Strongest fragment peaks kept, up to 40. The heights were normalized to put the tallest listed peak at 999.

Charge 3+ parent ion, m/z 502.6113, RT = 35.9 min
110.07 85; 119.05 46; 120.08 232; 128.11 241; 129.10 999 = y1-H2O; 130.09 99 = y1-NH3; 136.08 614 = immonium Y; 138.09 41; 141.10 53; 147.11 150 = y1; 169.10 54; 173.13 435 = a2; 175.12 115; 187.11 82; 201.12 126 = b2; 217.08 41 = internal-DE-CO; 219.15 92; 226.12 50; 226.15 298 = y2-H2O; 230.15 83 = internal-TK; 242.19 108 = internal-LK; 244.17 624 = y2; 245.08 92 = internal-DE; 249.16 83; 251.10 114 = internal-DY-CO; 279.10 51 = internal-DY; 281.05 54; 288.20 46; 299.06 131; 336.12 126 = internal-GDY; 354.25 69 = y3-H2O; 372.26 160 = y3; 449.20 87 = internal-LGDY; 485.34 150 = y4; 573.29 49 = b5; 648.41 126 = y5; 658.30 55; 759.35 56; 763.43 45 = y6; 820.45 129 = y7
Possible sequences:
- VTKDELGDYLKPK (0.99)
Monoisotopic mass: 1504.8137 Da
Precursor error: -1.1 ppm
Cleavages seen: 9 of 12
Protein match: Large ribosomal subunit protein mL46 (MRPL46, Q9H2W6)
Protein positions: 255-267
Protein's organism: Homo sapiens
Measured neutral mass: 1504.812 Da

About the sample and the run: The origin of the sample is Homo sapiens. For these spectra the fragmentation method was HCD.